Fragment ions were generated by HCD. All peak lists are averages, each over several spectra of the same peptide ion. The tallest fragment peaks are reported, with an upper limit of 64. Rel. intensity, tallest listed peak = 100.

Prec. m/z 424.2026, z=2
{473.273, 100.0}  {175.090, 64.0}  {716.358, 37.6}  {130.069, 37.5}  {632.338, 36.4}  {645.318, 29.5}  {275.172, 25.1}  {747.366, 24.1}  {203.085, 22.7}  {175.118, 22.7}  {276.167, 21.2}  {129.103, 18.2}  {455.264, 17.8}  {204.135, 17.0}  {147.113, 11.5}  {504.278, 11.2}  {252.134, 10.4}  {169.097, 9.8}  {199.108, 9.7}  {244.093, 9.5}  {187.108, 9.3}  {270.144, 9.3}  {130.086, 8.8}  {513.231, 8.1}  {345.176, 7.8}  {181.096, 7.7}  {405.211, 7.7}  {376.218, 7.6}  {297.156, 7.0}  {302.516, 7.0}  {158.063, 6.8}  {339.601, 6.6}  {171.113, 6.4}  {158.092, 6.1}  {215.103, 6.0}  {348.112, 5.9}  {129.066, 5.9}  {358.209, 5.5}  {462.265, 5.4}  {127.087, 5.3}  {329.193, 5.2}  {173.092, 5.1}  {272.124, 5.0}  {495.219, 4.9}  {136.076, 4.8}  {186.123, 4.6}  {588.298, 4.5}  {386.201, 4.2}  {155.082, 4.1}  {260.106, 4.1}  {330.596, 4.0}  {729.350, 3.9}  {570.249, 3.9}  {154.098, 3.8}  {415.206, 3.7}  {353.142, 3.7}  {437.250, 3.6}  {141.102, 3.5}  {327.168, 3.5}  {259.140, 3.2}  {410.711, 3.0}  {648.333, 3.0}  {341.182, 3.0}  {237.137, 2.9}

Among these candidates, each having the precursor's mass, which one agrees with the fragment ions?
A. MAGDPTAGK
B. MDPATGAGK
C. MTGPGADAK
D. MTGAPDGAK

The answer is A, MAGDPTAGK. Counting the matched b and y ions gives 11 for A, 5 for B, 2 for C and 3 for D.

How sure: 99%
Peaks accounted for:
129.066 internal-AG
129.103 y1-H2O
130.086 y1-NH3
147.113 y1
155.082 internal-TA-H2O
171.113 internal-PT-CO
173.092 internal-TA
175.090 a2
181.096 internal-PT-H2O
186.123 y2-H2O
187.108 y2-NH3
199.108 internal-PT
203.085 b2
204.135 y2
237.137 y5 2+
244.093 internal-AGD
252.134 internal-PTA-H2O
260.106 b3
270.144 internal-PTA
275.172 y3
327.168 internal-PTAG
358.209 y4-H2O
376.218 y4
455.264 y5-H2O
473.273 y5
588.298 y6
645.318 y7
716.358 y8